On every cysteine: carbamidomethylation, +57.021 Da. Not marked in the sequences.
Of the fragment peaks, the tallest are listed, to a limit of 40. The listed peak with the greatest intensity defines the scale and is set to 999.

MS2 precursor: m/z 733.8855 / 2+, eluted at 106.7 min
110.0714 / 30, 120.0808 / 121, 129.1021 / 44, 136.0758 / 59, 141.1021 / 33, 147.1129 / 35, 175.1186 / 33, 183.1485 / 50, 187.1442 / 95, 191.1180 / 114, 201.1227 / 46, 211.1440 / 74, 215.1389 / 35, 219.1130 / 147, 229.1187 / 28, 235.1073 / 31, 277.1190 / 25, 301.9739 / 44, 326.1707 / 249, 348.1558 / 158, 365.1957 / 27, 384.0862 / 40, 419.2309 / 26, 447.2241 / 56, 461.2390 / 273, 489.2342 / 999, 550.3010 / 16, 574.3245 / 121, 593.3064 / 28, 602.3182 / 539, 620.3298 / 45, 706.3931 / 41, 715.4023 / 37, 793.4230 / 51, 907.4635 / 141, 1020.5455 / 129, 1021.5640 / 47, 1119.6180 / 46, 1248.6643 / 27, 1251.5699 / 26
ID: AFEVLNSLEVW[Trp->Kynurenin]R (90%)
Modifications: oxidation to kynurenine on W11 | Chemical formula: C67H103N17O20 | Monoisotopic mass: 1465.7565 Da | Backbone bonds with an ion: 9 of 11
Peaks accounted for:
175.1186 → y1
365.1957 → y2
593.3064 → y4
706.3931 → y5
793.4230 → y6
907.4635 → y7
1020.5455 → y8
1119.6180 → y9
1248.6643 → y10
219.1130 → b2
348.1558 → b3
447.2241 → b4
191.1180 → a2
419.2309 → a4
120.0808 → immonium F

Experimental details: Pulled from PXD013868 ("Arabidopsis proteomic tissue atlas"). Sample source (organism): Arabidopsis thaliana. Recorded for this sample: strain: Columbia-0; genotype: wild type. The proteins were cleaved with trypsin. The instrument in this experiment was Q Exactive HF; ions were fragmented by HCD.